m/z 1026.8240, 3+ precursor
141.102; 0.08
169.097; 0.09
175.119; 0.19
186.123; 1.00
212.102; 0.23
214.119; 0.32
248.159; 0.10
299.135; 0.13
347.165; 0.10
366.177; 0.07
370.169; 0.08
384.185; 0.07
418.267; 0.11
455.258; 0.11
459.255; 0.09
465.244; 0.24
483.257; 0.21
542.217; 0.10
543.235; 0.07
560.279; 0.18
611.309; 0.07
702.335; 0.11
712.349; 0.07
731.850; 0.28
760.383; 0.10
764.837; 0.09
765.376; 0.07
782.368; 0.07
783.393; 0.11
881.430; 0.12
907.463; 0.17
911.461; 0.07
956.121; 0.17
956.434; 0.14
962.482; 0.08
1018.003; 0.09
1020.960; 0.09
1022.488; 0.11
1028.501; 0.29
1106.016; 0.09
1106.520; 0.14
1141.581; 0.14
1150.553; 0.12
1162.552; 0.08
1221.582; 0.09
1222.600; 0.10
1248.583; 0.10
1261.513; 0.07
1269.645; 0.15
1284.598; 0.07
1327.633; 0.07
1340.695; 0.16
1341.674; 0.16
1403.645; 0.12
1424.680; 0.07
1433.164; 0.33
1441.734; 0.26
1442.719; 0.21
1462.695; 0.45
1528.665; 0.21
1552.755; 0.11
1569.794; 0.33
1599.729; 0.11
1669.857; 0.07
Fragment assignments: no assignments
Putative IDs: unidentified
Precursor neutral mass: 3077.450 Da

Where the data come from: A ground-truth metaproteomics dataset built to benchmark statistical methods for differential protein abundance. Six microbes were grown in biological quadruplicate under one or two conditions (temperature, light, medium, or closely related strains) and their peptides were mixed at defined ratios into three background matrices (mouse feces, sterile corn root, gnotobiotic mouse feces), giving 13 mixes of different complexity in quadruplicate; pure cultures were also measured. Protein digestion was performed with trypsin. Note that the data were acquired on Orbitrap Exploris 480 with HCD fragmentation.